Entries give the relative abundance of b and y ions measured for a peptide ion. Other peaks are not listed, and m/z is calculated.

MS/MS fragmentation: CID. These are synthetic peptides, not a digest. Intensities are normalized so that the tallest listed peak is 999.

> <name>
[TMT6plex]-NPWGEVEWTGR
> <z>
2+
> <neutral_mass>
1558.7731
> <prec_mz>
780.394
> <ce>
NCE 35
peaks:
(333.188, 10) = y3; (344.213, 340) = b1; (441.266, 40) = b2; (519.267, 300) = y4
(608.791, 40) = y10^2; (627.345, 80) = b3; (648.310, 50) = y5; (684.367, 50) = b4
(747.378, 200) = y6; (813.409, 200) = b5; (876.421, 30) = y7; (912.478, 110) = b6
(933.442, 170) = y8; (1041.520, 370) = b7; (1119.522, 80) = y9; (1216.575, 999) = y10
(1227.600, 80) = b8; (1328.647, 30) = b9; (1385.669, 40) = b10

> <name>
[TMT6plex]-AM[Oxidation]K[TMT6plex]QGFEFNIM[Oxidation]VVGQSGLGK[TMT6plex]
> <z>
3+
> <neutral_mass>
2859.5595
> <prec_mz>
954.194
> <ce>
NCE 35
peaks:
(376.276, 30) = y1; (433.297, 110) = y2; (537.329, 10) = y9^2; (546.381, 40) = y3
(603.403, 160) = y4; (633.849, 30) = b7^2; (764.405, 90) = b9^2; (818.493, 60) = y6
(875.515, 440) = y7; (894.465, 160) = b11^2; (933.559, 999) = b4; (936.000, 20) = y15^2
(943.999, 20) = b12^2; (974.583, 190) = y8; (990.581, 50) = b5; (993.533, 210) = b13^2
(1022.044, 60) = b14^2; (1073.652, 90) = y9; (1086.073, 180) = b15^2; (1129.589, 50) = b16^2
(1158.100, 50) = b17^2; (1214.642, 60) = b18^2; (1220.687, 80) = y10; (1243.153, 50) = b19^2
(1266.692, 20) = b7; (1333.771, 20) = y11; (1413.760, 20) = b8; (1447.814, 10) = y12
(1527.803, 20) = b9; (1594.882, 10) = y13; (1640.887, 20) = b10

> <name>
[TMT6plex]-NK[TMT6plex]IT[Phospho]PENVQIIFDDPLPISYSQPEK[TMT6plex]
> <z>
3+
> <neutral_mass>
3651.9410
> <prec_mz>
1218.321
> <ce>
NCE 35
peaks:
(376.276, 90) = y1; (407.781, 10) = b3^2; (490.766, 10) = y6^2; (505.318, 20) = y2
(602.371, 519) = y3; (611.336, 50) = b6^2; (639.351, 110) = y9^2; (668.357, 90) = b7^2
(695.893, 20) = y10^2; (701.471, 70) = b2; (717.892, 60) = b8^2; (730.430, 60) = y4
(744.419, 90) = y11^2; (781.921, 140) = b9^2; (801.932, 40) = y12^2; (814.555, 100) = b3
(817.462, 260) = y5; (838.463, 280) = b10^2; (859.446, 20) = y13^2; (895.005, 260) = b11^2
(932.980, 40) = y14^2; (968.539, 200) = b12^2; (980.525, 170) = y6; (989.522, 40) = y15^2
(995.569, 60) = b4; (1026.053, 410) = b13^2; (1046.064, 20) = y16^2; (1067.557, 480) = y7
(1083.566, 749) = b14^2; (1092.622, 50) = b5; (1110.094, 50) = y17^2; (1132.092, 80) = b15^2
(1159.628, 40) = y18^2; (1180.641, 120) = y8; (1188.634, 310) = b16^2; (1221.664, 40) = b6
(1237.161, 20) = b17^2; (1277.694, 999) = y9; (1281.170, 20) = y20^2; (1293.703, 210) = b18^2
(1329.697, 270) = y21^2; (1335.707, 40) = b7; (1337.219, 60) = b19^2; (1390.778, 80) = y10
(1418.750, 60) = b20^2; (1420.204, 20) = y22^2; (1434.776, 70) = b8; (1462.267, 30) = b21^2
(1476.746, 60) = y23^2; (1487.831, 759) = y11; (1526.296, 150) = b22^2; (1562.834, 40) = b9
(1574.822, 10) = b23^2; (1602.858, 270) = y12; (1639.344, 30) = b24^2; (1655.375, 10) = y24^2
(1675.918, 70) = b10; (1717.885, 140) = y13; (1789.003, 50) = b11; (1864.953, 180) = y14
(1936.071, 30) = b12; (1978.037, 70) = y15

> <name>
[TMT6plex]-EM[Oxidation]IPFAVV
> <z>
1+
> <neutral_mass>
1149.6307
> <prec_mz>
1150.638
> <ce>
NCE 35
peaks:
(359.213, 60) = b1; (506.248, 130) = b2; (532.313, 40) = y5; (619.332, 360) = b3
(645.397, 10) = y6; (716.385, 10) = b4; (792.432, 10) = y7; (863.453, 120) = b5
(934.491, 390) = b6; (1033.559, 999) = b7

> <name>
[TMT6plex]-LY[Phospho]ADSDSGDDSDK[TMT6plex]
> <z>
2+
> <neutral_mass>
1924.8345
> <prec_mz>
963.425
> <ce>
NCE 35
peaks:
(343.254, 60) = b1; (376.276, 779) = y1; (491.303, 40) = y2; (577.754, 30) = y9^2
(578.335, 719) = y3; (586.284, 110) = b2; (657.321, 110) = b3; (670.786, 20) = y11^2
(693.362, 589) = y4; (772.348, 999) = b4; (792.301, 20) = y12^2; (808.389, 70) = y5
(859.380, 70) = b5; (865.410, 190) = y6; (952.442, 440) = y7; (974.407, 659) = b6
(1061.439, 60) = b7; (1067.469, 70) = y8; (1118.460, 40) = b8; (1154.501, 709) = y9
(1233.487, 509) = b9; (1269.528, 120) = y10; (1340.565, 40) = y11; (1348.514, 509) = b10
(1435.546, 30) = b11; (1550.573, 539) = b12; (1583.595, 60) = y12

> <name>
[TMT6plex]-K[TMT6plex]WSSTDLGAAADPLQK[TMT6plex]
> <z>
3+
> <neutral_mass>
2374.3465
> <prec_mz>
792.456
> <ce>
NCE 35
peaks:
(357.739, 50) = y4^2; (376.276, 60) = y1; (486.290, 10) = y7^2; (504.334, 60) = y2
(524.813, 10) = b5^2; (582.327, 280) = b6^2; (617.418, 30) = y3; (638.869, 100) = b7^2
(667.379, 130) = b8^2; (702.898, 180) = b9^2; (714.471, 539) = y4; (738.417, 250) = b10^2
(758.414, 20) = y13^2; (773.507, 180) = b2; (829.498, 120) = y5; (831.449, 999) = b12^2
(879.975, 20) = b13^2; (900.535, 90) = y6; (936.517, 30) = b14^2; (971.572, 70) = y7
(1000.546, 20) = b15^2; (1042.609, 20) = y8; (1099.631, 40) = y9; (1163.646, 20) = b6
(1212.715, 50) = y10; (1276.730, 10) = b7; (1404.789, 10) = b9; (1661.890, 20) = b12